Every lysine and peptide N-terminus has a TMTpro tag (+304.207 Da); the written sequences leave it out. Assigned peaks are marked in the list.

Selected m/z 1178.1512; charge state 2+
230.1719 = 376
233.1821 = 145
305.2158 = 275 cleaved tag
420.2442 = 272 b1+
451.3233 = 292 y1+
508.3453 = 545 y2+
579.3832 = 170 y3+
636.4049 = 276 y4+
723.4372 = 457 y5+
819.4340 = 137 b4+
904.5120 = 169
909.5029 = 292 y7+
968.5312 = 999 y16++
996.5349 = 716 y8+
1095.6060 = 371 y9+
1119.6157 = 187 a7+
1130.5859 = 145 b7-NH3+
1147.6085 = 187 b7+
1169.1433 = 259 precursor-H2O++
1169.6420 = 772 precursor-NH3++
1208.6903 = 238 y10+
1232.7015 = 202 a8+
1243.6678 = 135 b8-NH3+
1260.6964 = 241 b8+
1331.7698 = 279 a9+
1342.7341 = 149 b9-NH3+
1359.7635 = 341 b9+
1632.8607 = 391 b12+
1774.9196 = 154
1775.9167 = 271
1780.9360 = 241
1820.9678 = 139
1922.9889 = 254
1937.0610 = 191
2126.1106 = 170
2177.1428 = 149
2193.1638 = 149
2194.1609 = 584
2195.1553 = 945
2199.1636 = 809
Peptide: DERNQSIIVSGESGAGK
ID confidence: 99%
Formula: C86[13C]14H169N25[15N]4O35 | Calculated monoisotopic mass: 2354.2687 Da | Explained intensity: 64% | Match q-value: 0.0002 | Protein match: Unconventional myosin-Va (Myo5a, Q99104) | Protein positions: 153-169 | Neutral mass: 2354.288 Da

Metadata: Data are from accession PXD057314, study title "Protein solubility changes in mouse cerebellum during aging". Species sampled: Mus musculus. Experimental condition: run type: fraction series; material: cerebellum; fraction: 54. Enzyme: trypsin. Note that the data were acquired on Orbitrap Exploris 480 with HCD fragmentation.